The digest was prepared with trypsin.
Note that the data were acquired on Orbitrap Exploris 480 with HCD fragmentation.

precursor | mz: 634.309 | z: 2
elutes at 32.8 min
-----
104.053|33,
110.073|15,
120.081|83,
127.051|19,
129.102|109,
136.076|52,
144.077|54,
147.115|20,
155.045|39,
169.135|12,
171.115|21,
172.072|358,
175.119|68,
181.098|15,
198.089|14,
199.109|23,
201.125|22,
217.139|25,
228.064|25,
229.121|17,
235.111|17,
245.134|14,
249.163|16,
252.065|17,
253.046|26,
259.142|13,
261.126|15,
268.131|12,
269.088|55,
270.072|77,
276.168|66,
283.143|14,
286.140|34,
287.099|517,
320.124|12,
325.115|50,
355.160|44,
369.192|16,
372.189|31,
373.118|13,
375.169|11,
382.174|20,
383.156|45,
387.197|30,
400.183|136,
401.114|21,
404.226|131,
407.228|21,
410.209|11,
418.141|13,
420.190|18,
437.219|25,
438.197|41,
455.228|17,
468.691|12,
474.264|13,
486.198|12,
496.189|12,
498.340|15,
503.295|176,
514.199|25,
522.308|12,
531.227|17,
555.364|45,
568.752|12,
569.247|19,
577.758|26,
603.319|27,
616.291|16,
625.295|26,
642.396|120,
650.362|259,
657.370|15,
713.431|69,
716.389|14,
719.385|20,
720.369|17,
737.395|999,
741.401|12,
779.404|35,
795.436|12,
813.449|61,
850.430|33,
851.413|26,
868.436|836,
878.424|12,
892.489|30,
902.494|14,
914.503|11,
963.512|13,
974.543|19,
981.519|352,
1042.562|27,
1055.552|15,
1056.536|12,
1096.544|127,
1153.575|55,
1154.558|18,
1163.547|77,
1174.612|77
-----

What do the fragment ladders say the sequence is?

Precursor: m/z 634.309; charge: 2+; neutral mass: 1266.603 Da.

y ladder (C-terminus first), start = water + proton (19.018):
y1 175.119: +156.101 = R
y2 276.168: +101.049 = T
y3 404.226: +128.058 = Q
y4 503.295: +99.069 = V
y5 650.362: +147.067 = F
y6 737.395: +87.033 = S
y7 868.436: +131.041 = M
y8 981.519: +113.083 = L/I
y9 1096.544: +115.025 = D
y10 1153.575: +57.031 = G
Difference between MH+ and the last y ion: 114.04 = N

b series read N-terminus first; origin at a proton (1.007):
b2 172.072: +171.065 = possibly G + N (order not shown)
b3 287.099: +115.027 = D
b4 400.183: +113.084 = L/I
b5 531.227: +131.044 = M

NGDLMSFVQTR is the matched peptide, and its calculated mass is 1266.603 Da. Caveat: nothing in these steps tells L from I.

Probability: 99%
Peak assignments: 737.40 is y6; 868.44 is y7; 287.10 is b3; 172.07 is b2; 981.52 is y8; 650.36 is y5; 503.30 is y4; 400.18 is b4; 404.23 is y3; 1096.54 is y9; 120.08 is immonium F; 270.07 is b3-NH3; 175.12 is y1; 276.17 is y2; 269.09 is b3-H2O; 1153.58 is y10; 144.08 is a2; 383.16 is b4-NH3; 155.05 is b2-NH3; 286.14 is internal GDL; 850.43 is y7-H2O; 104.05 is immonium M; 372.19 is a4; 387.20 is y3-NH3; 851.41 is y7-NH3; 217.14 is internal LM-CO; 514.20 is b5-NH3; 201.13 is internal DL-CO; 719.39 is y6-H2O; 382.17 is b4-H2O; 531.23 is b5; 720.37 is y6-NH3; 229.12 is internal DL; 245.13 is internal LM; 963.51 is y8-H2O; 259.14 is y2-NH3